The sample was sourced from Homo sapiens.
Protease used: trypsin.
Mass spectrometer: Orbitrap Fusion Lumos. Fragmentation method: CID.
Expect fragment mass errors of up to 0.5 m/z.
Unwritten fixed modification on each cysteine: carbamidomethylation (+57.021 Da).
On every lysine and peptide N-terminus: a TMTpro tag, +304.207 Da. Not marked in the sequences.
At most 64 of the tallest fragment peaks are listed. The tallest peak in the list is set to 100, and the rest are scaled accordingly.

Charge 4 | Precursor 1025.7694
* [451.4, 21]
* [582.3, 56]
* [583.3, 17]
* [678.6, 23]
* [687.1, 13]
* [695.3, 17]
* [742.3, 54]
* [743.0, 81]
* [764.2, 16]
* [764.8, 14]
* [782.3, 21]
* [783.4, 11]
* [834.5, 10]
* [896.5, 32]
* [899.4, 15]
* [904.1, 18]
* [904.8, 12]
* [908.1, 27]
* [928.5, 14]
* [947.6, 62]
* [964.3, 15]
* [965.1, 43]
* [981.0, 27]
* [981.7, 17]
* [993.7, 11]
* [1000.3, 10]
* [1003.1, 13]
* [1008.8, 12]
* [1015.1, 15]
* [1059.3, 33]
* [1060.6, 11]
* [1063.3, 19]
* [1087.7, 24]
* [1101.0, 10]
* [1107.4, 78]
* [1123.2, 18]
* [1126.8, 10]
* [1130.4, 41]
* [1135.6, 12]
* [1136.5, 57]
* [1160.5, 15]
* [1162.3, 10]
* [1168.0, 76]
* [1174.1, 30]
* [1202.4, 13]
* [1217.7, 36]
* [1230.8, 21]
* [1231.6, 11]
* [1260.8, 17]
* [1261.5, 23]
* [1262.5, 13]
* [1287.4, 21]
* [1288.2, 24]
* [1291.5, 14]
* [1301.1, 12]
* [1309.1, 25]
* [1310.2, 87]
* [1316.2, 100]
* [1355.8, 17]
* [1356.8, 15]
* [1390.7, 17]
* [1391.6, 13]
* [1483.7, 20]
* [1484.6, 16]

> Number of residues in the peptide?
Residues: 30.

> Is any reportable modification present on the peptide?
None.

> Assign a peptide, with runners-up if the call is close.
FRCPETLFQPSFIGMESAGIHETTYNSIMK 0.99

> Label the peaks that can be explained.
451.4: y1, 582.3: y2, 695.3: y3, 782.3: y4, 896.5: y5, 1059.3: y6, 1160.5: y7, 1261.5: y8, 1390.7: y9, 928.5: y14^2+, 1260.8: y20^2+, 1309.1: y21^2+, 678.6: b8^2+, 1483.7: b9, 742.3: b9^2+, 834.5: b11^2+, 908.1: b12^2+, 1123.2: b16^2+, 1202.4: b18^2+, 1230.8: b19^2+, 1287.4: b20^2+, 981.0: b23^3+, 1355.8: b21^2+ or b8, 583.3: y2 13C, 783.4: y4 13C, 1262.5: y8 13C, 1391.6: y9 13C, 1484.6: b9 13C

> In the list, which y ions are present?
y1, y2, y3, y4, y5, y6, y7, y8, y9, y14, y20 and y21.